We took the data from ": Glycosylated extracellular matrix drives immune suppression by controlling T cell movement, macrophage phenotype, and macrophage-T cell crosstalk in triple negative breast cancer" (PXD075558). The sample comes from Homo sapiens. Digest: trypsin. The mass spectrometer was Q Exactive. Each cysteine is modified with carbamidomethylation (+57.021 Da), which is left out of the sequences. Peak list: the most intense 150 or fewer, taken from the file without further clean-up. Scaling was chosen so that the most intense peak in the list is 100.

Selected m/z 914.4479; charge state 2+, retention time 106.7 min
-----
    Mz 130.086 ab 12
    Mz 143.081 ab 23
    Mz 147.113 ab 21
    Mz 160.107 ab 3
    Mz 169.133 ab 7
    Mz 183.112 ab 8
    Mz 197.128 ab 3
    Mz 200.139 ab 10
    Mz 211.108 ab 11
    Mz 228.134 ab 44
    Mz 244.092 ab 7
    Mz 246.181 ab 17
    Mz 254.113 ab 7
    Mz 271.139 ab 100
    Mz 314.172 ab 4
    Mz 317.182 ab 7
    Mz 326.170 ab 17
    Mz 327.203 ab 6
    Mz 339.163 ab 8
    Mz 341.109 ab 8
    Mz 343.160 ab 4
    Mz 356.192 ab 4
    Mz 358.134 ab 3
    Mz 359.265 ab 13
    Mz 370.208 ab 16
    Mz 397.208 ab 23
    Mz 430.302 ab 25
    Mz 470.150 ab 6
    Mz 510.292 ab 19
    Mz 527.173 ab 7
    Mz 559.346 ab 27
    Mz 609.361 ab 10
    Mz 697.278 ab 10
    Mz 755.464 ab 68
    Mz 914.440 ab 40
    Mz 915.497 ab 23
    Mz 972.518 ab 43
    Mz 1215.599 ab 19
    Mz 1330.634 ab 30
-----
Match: [+43.0058]-VQVQDNEGCPVEALVK
Estimated probability: 75%
Peak identities: 147.113: y1, 246.181: y2, 359.265: y3, 430.302: y4, 559.346: y5, 755.464: y7, 972.518: y9, 1215.599: y11, 1330.634: y12, 143.081: b1, 271.139: b2, 370.208: b3, 130.086: y1-NH3, 254.113: b2-NH3, 169.133: PV-CO internal, 197.128: PV internal, 200.139: QV-CO internal, 228.134: QV internal, 244.092: QD internal, 314.172: EAL internal, 326.170: PVE internal, 343.160: VQD internal, 356.192: QVQ internal, 358.134: QDN internal, 397.208: PVEA internal, 510.292: PVEAL internal, 609.361: PVEALV internal